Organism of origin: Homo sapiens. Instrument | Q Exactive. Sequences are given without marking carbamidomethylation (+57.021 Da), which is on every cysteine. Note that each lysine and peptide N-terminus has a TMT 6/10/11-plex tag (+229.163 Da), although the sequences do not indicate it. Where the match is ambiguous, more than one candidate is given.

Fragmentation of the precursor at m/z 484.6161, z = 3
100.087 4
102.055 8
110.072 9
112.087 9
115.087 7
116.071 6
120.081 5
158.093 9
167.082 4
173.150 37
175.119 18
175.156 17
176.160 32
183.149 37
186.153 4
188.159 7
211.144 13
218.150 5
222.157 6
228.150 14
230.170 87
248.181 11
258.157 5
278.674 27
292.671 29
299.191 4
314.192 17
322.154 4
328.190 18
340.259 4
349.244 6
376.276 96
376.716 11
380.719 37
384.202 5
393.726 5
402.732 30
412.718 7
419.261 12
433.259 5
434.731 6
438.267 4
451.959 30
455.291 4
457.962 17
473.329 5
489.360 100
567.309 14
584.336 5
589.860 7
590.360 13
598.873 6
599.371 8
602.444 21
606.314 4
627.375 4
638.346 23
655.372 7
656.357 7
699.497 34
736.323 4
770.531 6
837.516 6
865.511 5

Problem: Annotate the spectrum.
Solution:
102.055,imm(E)
112.087,imm(R-NH3)
228.150,b2-H3PO4(2+)
230.170,cleaved tag
292.671,b3-H3PO4(2+)
328.190,b4-H3PO4(2+)
376.276,y1
376.716,b5-H3PO4(2+)
433.259,b6-H3PO4(2+)
451.959,parent-H3PO4(3+)
455.291,b2-H3PO4
489.360,y2
584.336,b3-H3PO4
602.444,y3
655.372,b4-H3PO4
699.497,y4
736.323,b4-NH3
770.531,y5
865.511,b6-H3PO4

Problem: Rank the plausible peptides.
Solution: S(ph)REAPILK [secure]

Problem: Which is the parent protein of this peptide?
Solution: Apoptotic chromatin condensation inducer in the nucleus (ACIN1, Q9UKV3), residues 295 to 302.

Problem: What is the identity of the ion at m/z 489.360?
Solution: The signal at m/z 489.360 is annotated y2: the last 2 residues (LK), charge 1+.